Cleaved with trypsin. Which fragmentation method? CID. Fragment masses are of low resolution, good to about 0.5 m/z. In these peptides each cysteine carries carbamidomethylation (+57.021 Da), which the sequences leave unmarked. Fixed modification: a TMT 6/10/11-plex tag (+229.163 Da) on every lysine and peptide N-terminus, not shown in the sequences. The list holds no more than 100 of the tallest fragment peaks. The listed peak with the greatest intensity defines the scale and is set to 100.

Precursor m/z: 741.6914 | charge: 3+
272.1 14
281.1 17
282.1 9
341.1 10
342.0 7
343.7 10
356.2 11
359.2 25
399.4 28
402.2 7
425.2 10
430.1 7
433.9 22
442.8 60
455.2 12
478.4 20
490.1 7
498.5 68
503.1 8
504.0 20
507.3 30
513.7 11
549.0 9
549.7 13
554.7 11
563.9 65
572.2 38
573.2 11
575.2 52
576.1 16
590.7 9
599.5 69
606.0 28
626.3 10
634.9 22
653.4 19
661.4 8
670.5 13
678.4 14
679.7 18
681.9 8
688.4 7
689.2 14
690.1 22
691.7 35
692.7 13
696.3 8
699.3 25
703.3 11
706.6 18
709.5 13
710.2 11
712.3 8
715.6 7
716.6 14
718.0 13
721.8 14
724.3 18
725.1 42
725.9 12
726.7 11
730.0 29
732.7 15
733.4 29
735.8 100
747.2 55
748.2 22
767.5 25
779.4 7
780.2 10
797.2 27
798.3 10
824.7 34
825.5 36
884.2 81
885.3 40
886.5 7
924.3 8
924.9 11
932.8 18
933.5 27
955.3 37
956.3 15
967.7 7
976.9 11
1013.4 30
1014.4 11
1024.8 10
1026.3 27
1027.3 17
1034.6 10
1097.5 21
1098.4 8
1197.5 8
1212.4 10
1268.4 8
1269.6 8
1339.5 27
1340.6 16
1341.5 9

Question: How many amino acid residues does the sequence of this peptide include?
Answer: 19 residues in total.

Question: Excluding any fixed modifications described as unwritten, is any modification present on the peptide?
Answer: No, nothing to report.

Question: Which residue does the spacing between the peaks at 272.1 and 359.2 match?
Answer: A gap of 87.1 fits serine (S), residue mass 87.0.

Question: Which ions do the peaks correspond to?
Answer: 272.1 is y2 +PR | 359.2 is y3 +S | 575.2 is y5 +SE | 690.1 is y6 +D | 747.2 is y7 +G | 955.3 is y9 +AH | 478.4 is y9++ | 1026.3 is y10 +A | 513.7 is y10++ | 1097.5 is y11 +A | 549.0 is y11++ | 606.0 is y12++ +L | 572.2 is b3 +NNN | 797.2 is b5 +PQ | 1013.4 is b7 +SE | 507.3 is b7++ | 563.9 is b8++ +L | 1197.5 is b9 +A | 599.5 is b9++ | 1268.4 is b10 +A | 634.9 is b10++ | 767.5 is b13++ +AHG | 824.7 is b14++ +D | 932.8 is b16++ +SE | 1024.8 is b18++ +SP | 341.1 is y3-H2O | 779.4 is b5-H2O | 430.1 is a2 | 442.8 is y8++ or b6++ | 661.4 is b11-H2O++ or y13-H2O++ | 670.5 is b11++ or y13++ | 884.2 is y8 or b6 | 1339.5 is y13 or b11 | 735.8 is precursor-H2O+++ | 573.2 is b3 isotope | 576.1 is y5 isotope | 748.2 is y7 isotope | 798.3 is b5 isotope | 956.3 is y9 isotope | 1014.4 is b7 isotope | 1027.3 is y10 isotope | 1098.4 is y11 isotope | 1269.6 is b10 isotope

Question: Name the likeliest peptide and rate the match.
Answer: NNNPQSELAAAHGDSESPR
Match probability: 0.99

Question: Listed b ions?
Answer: b3, b5, b7, b8, b9, b10, b13, b14, b16 and b18.

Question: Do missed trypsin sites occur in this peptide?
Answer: The peptide contains none.